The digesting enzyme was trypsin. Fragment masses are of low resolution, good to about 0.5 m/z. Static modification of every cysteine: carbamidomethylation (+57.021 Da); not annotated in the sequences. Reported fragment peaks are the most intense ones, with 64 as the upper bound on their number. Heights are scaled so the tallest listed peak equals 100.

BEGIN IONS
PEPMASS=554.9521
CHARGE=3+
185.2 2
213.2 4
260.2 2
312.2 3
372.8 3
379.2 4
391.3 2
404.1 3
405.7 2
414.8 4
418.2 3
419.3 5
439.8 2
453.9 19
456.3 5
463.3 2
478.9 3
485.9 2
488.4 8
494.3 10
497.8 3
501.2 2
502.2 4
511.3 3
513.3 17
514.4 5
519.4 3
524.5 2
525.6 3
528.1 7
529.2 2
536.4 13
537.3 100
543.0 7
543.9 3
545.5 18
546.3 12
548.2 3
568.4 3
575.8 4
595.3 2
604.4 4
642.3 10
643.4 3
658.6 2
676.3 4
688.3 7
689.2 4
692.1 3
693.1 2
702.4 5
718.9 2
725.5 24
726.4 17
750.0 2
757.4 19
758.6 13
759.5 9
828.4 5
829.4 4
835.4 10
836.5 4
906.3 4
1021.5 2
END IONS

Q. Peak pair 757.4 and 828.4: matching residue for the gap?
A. With a residue mass of 71.0, alanine (A) matches the gap of 71.0.

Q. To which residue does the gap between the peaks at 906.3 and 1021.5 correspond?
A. Measured gap 115.2 versus residue mass 115.0: a match to aspartate (D).

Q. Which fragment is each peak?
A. [(260.2, "y2 +LK"), (456.3, "y4 +PV"), (513.3, "y5 +G"), (642.3, "y6 +E"), (757.4, "y7 +D"), (379.2, "y7²⁺"), (828.4, "y8 +A"), (414.8, "y8²⁺"), (488.4, "y9²⁺ +F"), (568.4, "y10²⁺ +C"), (676.3, "y12²⁺ +SE"), (213.2, "b2 +LV"), (312.2, "b3 +V"), (688.3, "b6 +SEC"), (835.4, "b7 +F"), (418.2, "b7²⁺"), (906.3, "b8 +A"), (453.9, "b8²⁺"), (1021.5, "b9 +D"), (185.2, "a2"), (514.4, "y5 M+1"), (643.4, "y6 M+1"), (689.2, "b6 M+1"), (836.5, "b7 M+1")]

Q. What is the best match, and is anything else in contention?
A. LVVSECFADEGPVLK
Probability correct: 99%

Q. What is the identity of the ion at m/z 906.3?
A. The identity of the m/z 906.3 peak is b8: the first 8 residues (LVVSECFA), charge 1+.

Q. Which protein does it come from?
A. Large ribosomal subunit protein uL22c (ERY2, Q84U21), residues 132 to 146.

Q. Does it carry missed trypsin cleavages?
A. There are none.

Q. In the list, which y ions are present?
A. y2, y4, y5, y6, y7, y8, y9, y10 and y12.